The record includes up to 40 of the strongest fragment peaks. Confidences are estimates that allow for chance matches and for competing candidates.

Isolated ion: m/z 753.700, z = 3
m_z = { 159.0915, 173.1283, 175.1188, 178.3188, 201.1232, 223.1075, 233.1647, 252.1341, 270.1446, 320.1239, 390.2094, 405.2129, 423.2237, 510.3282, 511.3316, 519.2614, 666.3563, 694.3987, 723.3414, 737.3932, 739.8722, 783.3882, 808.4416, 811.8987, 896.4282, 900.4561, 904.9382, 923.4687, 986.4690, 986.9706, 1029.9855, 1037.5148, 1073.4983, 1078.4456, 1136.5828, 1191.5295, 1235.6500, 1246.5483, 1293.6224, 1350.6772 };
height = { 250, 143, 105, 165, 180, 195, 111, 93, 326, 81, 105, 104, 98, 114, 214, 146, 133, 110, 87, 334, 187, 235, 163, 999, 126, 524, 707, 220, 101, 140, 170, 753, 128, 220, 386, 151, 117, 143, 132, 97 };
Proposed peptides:
1. LSSYWGSGADVVHYAYLSQR (confident, 99%)
Mods: none
Chemical formula: C103H147N27O31
Monoisotopic mass: 2258.0756 Da
Bonds covered: 16 of 19
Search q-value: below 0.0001
Neutral mass: 2258.078 Da
What each peak is:
m/z 175.1188: y1
m/z 390.2094: y3
m/z 666.3563: y5
m/z 737.3932: y6
m/z 900.4561: y7
m/z 1037.5148: y8
m/z 519.2614: y8++
m/z 1136.5828: y9
m/z 1235.6500: y10
m/z 1350.6772: y11
m/z 739.8722: y13++
m/z 783.3882: y14++
m/z 811.8987: y15++
m/z 904.9382: y16++
m/z 986.4690: y17++
m/z 1029.9855: y18++
m/z 1073.4983: y19++
m/z 201.1232: b2
m/z 896.4282: y16-NH3++
m/z 270.1446: b3-H2O
m/z 173.1283: a2
m/z 159.0915: imm(W)
m/z 986.9706: y17++ isotope

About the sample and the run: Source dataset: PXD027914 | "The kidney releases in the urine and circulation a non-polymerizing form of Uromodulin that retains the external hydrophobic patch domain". Recorded for this sample: organism: Homo sapiens; method: Orbitrap Fusion Lumos, trypsin digest, EThcD. Protease: trypsin. Which fragmentation method? HCD.